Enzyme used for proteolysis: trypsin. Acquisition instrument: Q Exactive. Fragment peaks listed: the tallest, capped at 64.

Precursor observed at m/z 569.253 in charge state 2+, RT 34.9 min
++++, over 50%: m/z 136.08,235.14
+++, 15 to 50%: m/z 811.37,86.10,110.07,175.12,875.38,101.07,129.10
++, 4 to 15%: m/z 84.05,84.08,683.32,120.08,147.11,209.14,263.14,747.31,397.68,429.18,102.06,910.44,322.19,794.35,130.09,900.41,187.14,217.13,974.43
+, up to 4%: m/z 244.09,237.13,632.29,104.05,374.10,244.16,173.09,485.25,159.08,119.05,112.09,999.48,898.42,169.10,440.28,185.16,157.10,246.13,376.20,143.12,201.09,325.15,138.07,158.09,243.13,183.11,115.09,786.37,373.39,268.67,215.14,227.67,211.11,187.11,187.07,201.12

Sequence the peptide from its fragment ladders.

Given a precursor m/z of 569.253 and a charge of 2+, the neutral mass equals 1136.491 Da.

Stepping through the y ions from the C-terminus, beginning from water plus a proton (19.018):
y1 175.12: +156.10 = R
y2 322.19: +147.07 = F
y3 485.25: +163.06 = Y
y4 632.29: +147.04 = M(+15.99)
y5 747.31: +115.02 = D
y6 875.38: +128.07 = Q
From: last y ion; to: whole peptide (MH+); difference: 262.12 = a gap that fits V + Y (order open)

So far the sequence reads [262.12 Da]QDM[+15.9949]YFR, with masses in place of the unread parts.

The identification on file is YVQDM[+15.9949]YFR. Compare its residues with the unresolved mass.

262.12 = YV (calculated 262.132)
The whole peptide comes to 1136.496 Da, against 1136.491 measured.

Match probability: 0.99
Annotated peaks: 84.05 [immonium Q-NH3] | 101.07 [immonium Q] | 104.05 [immonium M] | 112.09 [immonium R-NH3] | 120.08 [immonium F] | 136.08 [immonium Y] | 158.09 [y1-NH3+] | 175.12 [y1+] | 235.14 [a2+] | 244.09 [internal QD] | 263.14 [b2+] | 322.19 [y2+] | 429.18 [y6-H2O++] | 485.25 [y3+] | 632.29 [y4+] | 683.32 [y5-CH4SO+] | 747.31 [y5+] | 811.37 [y6-CH4SO+] | 875.38 [y6+] | 910.44 [y7-CH4SO+] | 974.43 [y7+]